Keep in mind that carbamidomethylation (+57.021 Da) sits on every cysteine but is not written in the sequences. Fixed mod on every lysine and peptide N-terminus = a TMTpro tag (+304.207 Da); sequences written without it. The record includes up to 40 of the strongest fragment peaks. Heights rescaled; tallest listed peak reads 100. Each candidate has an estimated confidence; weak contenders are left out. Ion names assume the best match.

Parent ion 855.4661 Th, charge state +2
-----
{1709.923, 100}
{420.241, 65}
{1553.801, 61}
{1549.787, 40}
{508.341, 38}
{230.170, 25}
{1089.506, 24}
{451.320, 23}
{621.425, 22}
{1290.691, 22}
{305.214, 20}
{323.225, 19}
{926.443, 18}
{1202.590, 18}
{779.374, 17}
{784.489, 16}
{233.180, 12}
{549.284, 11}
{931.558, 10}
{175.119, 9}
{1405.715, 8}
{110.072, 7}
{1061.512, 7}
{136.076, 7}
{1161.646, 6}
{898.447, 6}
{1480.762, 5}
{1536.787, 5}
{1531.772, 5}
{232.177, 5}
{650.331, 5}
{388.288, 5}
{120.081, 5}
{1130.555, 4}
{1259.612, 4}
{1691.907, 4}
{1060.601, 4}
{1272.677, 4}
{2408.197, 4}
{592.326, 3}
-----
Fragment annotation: F immonium 120.081 | Y immonium 136.076 | tag ion 305.214 | b1 420.241 | y1 451.320 | y2 508.341 | b2 549.284 | y3 621.425 | b3 650.331 | b4 779.374 | y4 784.489 | a5 898.447 | b5 926.443 | y5 931.558 | y6 1060.601 | a6 1061.512 | b6 1089.506 | y7 1161.646 | b7 1202.590 | b8 1259.612 | y8-H2O 1272.677 | y8 1290.691 | prec 1709.923
Best match: N[Deamidated]ETEFYLGK
Assignment confidence: 0.99
Modifications: deamidation on N1
Elemental formula: C66[13C]14H122N12[15N]4O24
Explained intensity: 67%
Precursor neutral mass: 1708.918 Da

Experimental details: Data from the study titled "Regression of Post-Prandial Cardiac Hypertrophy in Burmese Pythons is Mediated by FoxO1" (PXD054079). Organism(s): Python bivittatus. Recorded for this sample: material: heart ventricle tissue; mixed: pooled feeding timepoints (TMT multiplex). The proteins were cleaved with trypsin. The experiment used Q Exactive HF-X as its mass spectrometer. The peak lists were processed by MaxQuant, which moves fragments of known charge to their 1+ m/z.